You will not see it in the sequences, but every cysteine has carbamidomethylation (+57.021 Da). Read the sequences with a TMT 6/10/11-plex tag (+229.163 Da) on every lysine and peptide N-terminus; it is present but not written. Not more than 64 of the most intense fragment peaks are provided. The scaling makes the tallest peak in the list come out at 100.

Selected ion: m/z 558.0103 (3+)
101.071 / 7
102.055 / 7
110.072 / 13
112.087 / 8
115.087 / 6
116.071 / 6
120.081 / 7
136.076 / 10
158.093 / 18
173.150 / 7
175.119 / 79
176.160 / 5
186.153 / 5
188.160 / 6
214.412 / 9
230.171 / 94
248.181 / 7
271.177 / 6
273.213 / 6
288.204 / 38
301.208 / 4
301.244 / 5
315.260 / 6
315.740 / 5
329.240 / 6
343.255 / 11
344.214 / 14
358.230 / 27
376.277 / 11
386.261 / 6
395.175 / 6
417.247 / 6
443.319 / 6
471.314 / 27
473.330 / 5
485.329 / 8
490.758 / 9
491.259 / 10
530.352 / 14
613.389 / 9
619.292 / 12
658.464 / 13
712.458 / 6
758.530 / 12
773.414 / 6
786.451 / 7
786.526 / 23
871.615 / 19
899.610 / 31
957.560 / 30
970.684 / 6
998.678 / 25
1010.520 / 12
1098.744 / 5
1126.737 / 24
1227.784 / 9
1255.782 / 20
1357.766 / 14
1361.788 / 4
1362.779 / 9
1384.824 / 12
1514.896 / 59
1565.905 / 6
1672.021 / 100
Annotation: y1+ +R at 175.119, y2+ +L at 288.204, y3+ +E at 417.247, y6+ +VQE at 773.414, b1+ +A at 301.208, b2+ +K at 658.464, b3+ +Q at 786.526, b4+ +L at 899.610, b5+ +V at 998.678, b6+ +Q at 1126.737, b7+ +E at 1255.782, b8+ +E at 1384.824, y1-NH3+ at 158.093, y2-NH3+ at 271.177, a1+ at 273.213, a3+ at 758.530, a4+ at 871.615, a5+ at 970.684, a6+ at 1098.744, a7+ at 1227.784, parent+ at 1672.021, imm(Q) at 101.071, imm(E) at 102.055, imm(R-NH3) at 112.087, tag ion at 230.171
Plausible peptides:
- AKQLVQEELR - 99%
Modified residues: only the fixed ones
Share of listed intensity explained: 58%
Neutral mass: 1671.009 Da
Stretches of unproven order: none

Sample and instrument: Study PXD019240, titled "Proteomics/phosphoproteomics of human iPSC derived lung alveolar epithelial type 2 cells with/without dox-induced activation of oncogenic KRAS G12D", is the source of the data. The sample was obtained from Homo sapiens. Sample details: strain: iPSC line with NKX2-1 GFP and SFTPC tdTomato reporters; material: iPSC-derived alveolar epithelial type 2 cells; genotype: doxycycline-inducible KRAS G12D in AAVS1; extract: whole proteome; tmt mix: doxycycline vs vehicle. Enzyme used for proteolysis: trypsin. Instrument of acquisition: Q Exactive HF-X. Processing: isotope clusters collapsed and converted to charge 1; other peaks left as measured.